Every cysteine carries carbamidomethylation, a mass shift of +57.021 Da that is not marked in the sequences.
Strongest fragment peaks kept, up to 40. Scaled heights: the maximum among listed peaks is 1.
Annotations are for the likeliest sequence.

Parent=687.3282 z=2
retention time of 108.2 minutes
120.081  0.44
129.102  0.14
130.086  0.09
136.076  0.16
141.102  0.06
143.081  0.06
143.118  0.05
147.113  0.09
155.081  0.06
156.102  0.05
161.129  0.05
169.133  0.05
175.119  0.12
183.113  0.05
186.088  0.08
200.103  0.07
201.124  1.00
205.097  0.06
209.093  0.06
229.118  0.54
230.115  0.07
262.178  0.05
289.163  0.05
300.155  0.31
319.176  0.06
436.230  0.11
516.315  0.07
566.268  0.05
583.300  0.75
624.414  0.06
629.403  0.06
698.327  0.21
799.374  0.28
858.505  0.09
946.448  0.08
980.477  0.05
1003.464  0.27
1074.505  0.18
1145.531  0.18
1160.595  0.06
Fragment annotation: 175.119 [y1 +R] | 289.163 [y3 +GG] | 436.230 [y4 +F] | 583.300 [y5 +F] | 698.327 [y6 +N(+0.98)] | 799.374 [y7 +T] | 946.448 [y8 +F] | 1003.464 [y9 +G] | 1074.505 [y10 +A] | 1145.531 [y11 +A] | 229.118 [b2 +DI] | 300.155 [b3 +A] | 566.268 [y5-NH3] | 201.124 [a2] | 143.081 [internal-AA] | 200.103 [internal-AAG] | 205.097 [internal-GF] | 120.081 [imm. F]
Peptide: DIAAGFTN(+0.98)FFGGR [almost certain]
PTMs: deamidation on N8; Calculated monoisotopic mass: 1372.6412 Da; Precursor error: +0.5 ppm; Intensity explained: 75%; Bond coverage: 10 of 12; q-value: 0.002; Observed mass: 1372.642 Da; Stretches of unproven order: D1-I2

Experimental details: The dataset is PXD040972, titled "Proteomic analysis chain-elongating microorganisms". Proteins were cut into peptides with trypsin. Instrument = Q Exactive; fragmentation = HCD.